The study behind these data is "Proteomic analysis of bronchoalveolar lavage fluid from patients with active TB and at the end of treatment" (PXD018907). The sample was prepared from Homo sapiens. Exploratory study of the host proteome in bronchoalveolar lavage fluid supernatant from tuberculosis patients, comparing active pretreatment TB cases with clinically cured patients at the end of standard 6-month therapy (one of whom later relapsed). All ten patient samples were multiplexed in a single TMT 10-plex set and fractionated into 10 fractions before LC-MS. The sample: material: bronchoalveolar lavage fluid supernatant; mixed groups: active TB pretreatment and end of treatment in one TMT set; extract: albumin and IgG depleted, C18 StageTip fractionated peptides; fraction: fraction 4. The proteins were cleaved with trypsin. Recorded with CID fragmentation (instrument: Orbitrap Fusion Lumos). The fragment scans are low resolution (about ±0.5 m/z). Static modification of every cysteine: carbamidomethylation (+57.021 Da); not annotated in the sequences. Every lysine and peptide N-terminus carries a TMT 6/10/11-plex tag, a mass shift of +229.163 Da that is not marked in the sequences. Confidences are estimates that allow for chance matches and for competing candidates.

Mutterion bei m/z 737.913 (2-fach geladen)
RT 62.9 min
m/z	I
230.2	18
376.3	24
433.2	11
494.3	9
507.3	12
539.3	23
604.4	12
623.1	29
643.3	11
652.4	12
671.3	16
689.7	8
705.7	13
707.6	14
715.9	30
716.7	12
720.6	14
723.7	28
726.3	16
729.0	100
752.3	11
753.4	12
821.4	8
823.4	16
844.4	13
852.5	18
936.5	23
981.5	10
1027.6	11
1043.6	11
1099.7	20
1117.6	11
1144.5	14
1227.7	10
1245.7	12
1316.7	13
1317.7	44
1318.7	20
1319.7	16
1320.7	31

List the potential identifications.
1. TYEEALYK (99%)

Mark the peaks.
{"376.3": "y1+", "494.3": "b2+", "539.3": "y2+", "623.1": "b3+", "652.4": "y3+", "723.7": "y4+", "729.0": "prec-H2O++", "752.3": "b4+", "823.4": "b5+", "852.5": "y5+", "936.5": "b6+", "981.5": "y6+", "1099.7": "b7+", "1144.5": "y7+"}

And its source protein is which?
Anterior gradient protein 2 homolog (AGR2, O95994), residues 57 to 64.

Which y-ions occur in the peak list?
y1, y2, y3, y4, y5, y6 and y7.